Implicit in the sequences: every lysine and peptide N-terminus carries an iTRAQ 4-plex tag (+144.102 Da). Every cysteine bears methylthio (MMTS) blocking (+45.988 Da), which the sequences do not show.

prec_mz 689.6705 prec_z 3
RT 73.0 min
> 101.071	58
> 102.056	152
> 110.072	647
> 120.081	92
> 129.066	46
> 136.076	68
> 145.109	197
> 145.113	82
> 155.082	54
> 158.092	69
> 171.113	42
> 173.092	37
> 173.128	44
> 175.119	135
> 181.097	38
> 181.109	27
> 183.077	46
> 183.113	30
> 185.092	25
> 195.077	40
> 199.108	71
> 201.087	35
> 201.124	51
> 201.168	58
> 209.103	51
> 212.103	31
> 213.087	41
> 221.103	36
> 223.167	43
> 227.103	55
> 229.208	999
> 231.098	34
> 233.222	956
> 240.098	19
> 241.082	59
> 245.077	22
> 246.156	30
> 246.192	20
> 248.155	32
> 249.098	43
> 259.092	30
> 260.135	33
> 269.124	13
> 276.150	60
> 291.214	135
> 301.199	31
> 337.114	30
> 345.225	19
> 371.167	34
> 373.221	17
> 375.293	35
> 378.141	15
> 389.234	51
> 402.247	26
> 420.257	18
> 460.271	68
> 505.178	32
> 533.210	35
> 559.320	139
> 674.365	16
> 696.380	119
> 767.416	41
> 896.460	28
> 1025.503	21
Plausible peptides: {"MLAVDPEAPTEEEHAQR": "very likely, 90%"}
Modified residues: only the fixed ones; Elemental formula: C84[13C]3H139N24[15N]O31S; Monoisotopic mass: 2065.9861 Da; Precursor error: +1.7 ppm; Bonds covered: 5 of 16; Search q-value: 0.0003; From protein: Inositol-trisphosphate 3-kinase A (Itpka, Q8R071); Protein positions: 290-306; Organism: Mus musculus; Neutral mass: 2065.990 Da
Peak annotations:
| m/z | ion |
|---|---|
| 101.071 | Imm-Q |
| 102.056 | Imm-E |
| 110.072 | Imm-H |
| 145.109 | whole tag |
| 158.092 | y1-17 |
| 175.119 | y1 |
| 248.155 | a1 |
| 276.150 | b1 |
| 389.234 | b2 |
| 460.271 | b3 |
| 674.365 | b5 |
Probably co-isolated: VTVDHAEEATVGQAEEATVGQAEK, 4+, precursor 690.10. Ions: y1 291.214, b2 345.225, y2 420.257, b4 559.320, b5 696.380, b6 767.416, b7 896.460, b8 1025.503

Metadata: Organism: Mus musculus. Sample details: strain: 129S1 background; material: striatal synaptosomes; itraq channels: wild type and Igf2 enhancer knockout striatum pools. The digest was prepared with trypsin. Acquisition was done on Q Exactive.